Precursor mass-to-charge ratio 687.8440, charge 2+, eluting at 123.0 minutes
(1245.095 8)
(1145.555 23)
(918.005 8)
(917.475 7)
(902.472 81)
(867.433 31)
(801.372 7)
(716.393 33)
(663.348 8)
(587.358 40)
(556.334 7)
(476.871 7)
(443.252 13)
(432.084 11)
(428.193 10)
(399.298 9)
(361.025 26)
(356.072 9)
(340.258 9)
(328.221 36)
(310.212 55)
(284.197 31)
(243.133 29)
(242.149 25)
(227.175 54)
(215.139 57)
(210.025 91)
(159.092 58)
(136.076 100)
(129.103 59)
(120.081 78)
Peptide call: SAAGWWEGELIR
Probability: 90%
Elemental formula: C63H91N17O18
Intensity explained: 23%
Bonds covered: 4 of 11
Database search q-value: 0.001
From protein: Intersectin-1 (itsn-1, A0A0K3AS36)
Protein positions: 994-1005
Taxon: Caenorhabditis elegans
Residues whose order the peaks leave open: S1-A3, G4-W5, G8-R12
Annotation: {"y_7": 902.472, "immonium W": 159.092, "y_5": 587.358, "y_6": 716.393, "y_9": 1145.555}

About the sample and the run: Sample organism: Caenorhabditis elegans. About 4000 worms per sample lysed with a TissueLyser II, in-solution tryptic digestion, micro-SPE clean-up, LC-MS/MS on a Q Exactive. Sample details: material: whole worms; extract: tryptic digest of worm lysate. Proteolytic enzyme: trypsin. What were the spectra measured on? Q Exactive.